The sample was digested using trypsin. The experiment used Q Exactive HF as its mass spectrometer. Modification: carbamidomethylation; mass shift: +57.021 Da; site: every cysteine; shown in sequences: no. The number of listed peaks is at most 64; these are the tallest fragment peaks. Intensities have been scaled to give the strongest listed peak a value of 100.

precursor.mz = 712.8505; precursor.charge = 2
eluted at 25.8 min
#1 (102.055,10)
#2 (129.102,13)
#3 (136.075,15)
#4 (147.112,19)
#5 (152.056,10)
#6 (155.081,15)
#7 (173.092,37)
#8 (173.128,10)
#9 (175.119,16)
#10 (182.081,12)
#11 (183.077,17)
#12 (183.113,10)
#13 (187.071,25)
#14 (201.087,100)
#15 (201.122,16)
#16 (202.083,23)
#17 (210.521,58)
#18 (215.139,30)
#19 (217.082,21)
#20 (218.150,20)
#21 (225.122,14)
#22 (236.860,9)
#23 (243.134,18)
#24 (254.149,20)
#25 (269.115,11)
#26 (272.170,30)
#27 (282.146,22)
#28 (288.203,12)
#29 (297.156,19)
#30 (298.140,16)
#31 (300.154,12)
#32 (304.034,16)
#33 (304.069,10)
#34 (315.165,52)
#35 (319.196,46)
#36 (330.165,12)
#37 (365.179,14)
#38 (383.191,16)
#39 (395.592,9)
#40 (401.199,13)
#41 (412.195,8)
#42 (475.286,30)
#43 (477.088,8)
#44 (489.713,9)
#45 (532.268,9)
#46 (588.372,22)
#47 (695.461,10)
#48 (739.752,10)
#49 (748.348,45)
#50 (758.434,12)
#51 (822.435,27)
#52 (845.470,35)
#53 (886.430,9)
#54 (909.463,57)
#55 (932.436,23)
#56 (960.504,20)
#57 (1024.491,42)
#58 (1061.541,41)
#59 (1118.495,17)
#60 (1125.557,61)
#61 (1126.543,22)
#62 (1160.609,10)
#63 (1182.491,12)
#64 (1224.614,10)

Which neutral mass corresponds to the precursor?
Neutral mass: 1423.686 Da; formula: (m/z − 1.00728) × 2.

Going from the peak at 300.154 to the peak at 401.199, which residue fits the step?
Gap 101.045: threonine (T), residue mass 101.048.

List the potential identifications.
EAVTDSSM[+15.9949]LGVTAK
Confidence: 99%

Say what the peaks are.
y1+ +K = 147.112; y2+ +A = 218.150; y3+ +T = 319.196; y5+ +GV = 475.286; y6+ +L = 588.372; y8+ +SM[+15.9949] = 822.435; y9+ +S = 909.463; y10+ +D = 1024.491; y11+ +T = 1125.557; y12+ +V = 1224.614; b2+ +EA = 201.087; b3+ +V = 300.154; b4+ +T = 401.199; y1-H2O+ = 129.102; y2-NH3+ = 201.122; y8-CH4SO+ = 758.434; y9-CH4SO+ = 845.470; y11-CH4SO+ = 1061.541; y12-CH4SO+ = 1160.609; b2-H2O+ = 183.077; b3-H2O+ = 282.146; b4-H2O+ = 383.191; a1+ = 102.055; a2+ = 173.092; internal TD = 217.082

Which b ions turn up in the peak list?
b2, b3 and b4.

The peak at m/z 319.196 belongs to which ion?
You are looking at y3+ at m/z 319.196, which corresponds to the last 3 residues (TAK), charge 1+.